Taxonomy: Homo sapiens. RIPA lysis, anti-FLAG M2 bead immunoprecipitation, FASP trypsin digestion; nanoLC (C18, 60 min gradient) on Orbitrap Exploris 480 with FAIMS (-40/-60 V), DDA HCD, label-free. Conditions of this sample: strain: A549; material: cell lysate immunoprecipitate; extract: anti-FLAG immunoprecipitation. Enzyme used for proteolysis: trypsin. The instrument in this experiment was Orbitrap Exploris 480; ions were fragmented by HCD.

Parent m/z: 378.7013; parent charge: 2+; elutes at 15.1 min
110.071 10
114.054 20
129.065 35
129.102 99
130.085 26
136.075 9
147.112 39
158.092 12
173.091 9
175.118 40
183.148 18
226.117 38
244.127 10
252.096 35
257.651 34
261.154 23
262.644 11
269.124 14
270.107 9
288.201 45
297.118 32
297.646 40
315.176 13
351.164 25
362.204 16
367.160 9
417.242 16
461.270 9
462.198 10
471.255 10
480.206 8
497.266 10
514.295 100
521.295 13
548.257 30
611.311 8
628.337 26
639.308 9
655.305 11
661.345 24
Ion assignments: [(129.065, "b2"), (158.092, "y1-NH3"), (175.118, "y1"), (257.651, "y4++"), (288.201, "y2"), (417.242, "y3"), (497.266, "y4-NH3"), (514.295, "y4"), (611.311, "y5-NH3"), (628.337, "y5")]
Candidate: GANPELR, 0.99
PTMs: none; Elemental formula: C31H53N11O11; Calculated monoisotopic mass: 755.3926 Da; Intensity explained: 34%; Bond coverage: 5 of 6; From protein: Histone-lysine N-methyltransferase EHMT2 (EHMT2, Q96KQ7); Taxon: Homo sapiens; Precursor neutral mass: 755.388 Da; Order not shown by the fragments: G1-A2